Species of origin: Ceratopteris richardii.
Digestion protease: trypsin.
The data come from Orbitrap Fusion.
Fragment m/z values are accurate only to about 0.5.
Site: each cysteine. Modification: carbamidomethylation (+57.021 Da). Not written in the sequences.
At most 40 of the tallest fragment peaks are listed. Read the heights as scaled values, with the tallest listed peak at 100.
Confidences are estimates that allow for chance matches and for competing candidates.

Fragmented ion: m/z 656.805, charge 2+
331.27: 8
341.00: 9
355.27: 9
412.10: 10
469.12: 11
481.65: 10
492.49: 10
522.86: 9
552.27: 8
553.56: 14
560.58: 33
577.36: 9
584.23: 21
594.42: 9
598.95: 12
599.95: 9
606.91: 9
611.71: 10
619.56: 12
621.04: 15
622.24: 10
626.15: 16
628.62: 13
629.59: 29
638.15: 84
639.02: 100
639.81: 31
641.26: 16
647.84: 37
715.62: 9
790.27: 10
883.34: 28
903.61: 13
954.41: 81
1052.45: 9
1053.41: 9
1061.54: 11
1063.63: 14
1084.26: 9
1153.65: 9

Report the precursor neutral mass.
That works out to 1311.595 Da: (m/z − 1.00728) × 2.

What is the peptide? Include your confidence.
M[+15.9949]NFNDMNAVLK
ID confidence: fairly high
Other candidates: MNFNDM[+15.9949]NAVLK [very low]

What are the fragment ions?
621.04  b5-NH3
638.15  b5
647.84  p-H2O 2+
790.27  y7
883.34  b7
954.41  b8